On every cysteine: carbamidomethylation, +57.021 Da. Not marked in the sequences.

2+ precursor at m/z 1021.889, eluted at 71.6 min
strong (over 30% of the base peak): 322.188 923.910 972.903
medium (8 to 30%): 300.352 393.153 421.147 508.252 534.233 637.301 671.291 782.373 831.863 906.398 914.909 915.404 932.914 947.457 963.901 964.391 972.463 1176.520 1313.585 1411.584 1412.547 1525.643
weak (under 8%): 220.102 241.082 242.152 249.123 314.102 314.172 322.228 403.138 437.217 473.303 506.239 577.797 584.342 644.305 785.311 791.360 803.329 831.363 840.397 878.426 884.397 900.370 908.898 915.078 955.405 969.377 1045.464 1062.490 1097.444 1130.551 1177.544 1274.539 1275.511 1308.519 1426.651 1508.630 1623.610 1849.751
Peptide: (+42.01)-S(+79.97)GDHLHNDS(+79.97)QIEADFR
Certainty: very high, 99%
Calculated monoisotopic mass: 2041.7568 Da | Explained intensity: 47% | Bonds covered: 8 of 15 | From protein: DNA topoisomerase 1 (TOP1, P11387) | Position in protein: 2-17 | Precursor neutral mass: 2041.763 Da
Peak labels: QI internal = 242.152, IEA internal = 314.172, y2 = 322.188, b4-H3PO4 = 421.147, y3 = 437.217, y4 = 508.252, b5-H3PO4 = 534.233, y5 = 637.301, b6-H3PO4 = 671.291, y13-H3PO4(2+) = 782.373, y13(2+) = 831.363, y13(2+) M+1 = 831.863, y7 = 878.426, b8-H3PO4 = 900.370, y8-H3PO4 = 947.457, p-H3PO4(2+) = 972.903, y9-H3PO4 = 1062.490, y10-H3PO4 = 1176.520, y10 = 1274.539, b11-H3PO4 = 1308.519, y11-H3PO4 = 1313.585, y11 = 1411.584, y12-H3PO4 = 1426.651, b14-H3PO4 = 1623.610

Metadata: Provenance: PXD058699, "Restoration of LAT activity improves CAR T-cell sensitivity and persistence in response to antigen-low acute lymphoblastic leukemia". Organism of origin: Homo sapiens. The study asks why CD22BBz CAR T-cells respond poorly to antigen-low leukemia, using SILAC phosphoproteomics. CD22BBz CAR Jurkat cells were co-incubated for 15 minutes with NALM6 cells expressing wild-type or low CD22. Heavy and light CAR-Jurkat cells were mixed per replicate, with label-flip in two of four replicates. The sample: strain: Jurkat (CD22BBz CAR clone) co-incubated with NALM6; material: cells; time: 15 min co-incubation; extract: phosphopeptides (TiO2 and Fe-NTA enrichment); fraction: high pH fraction 6. The digest was prepared with trypsin. Precursors were fragmented using HCD; instrument: Q Exactive HF-X.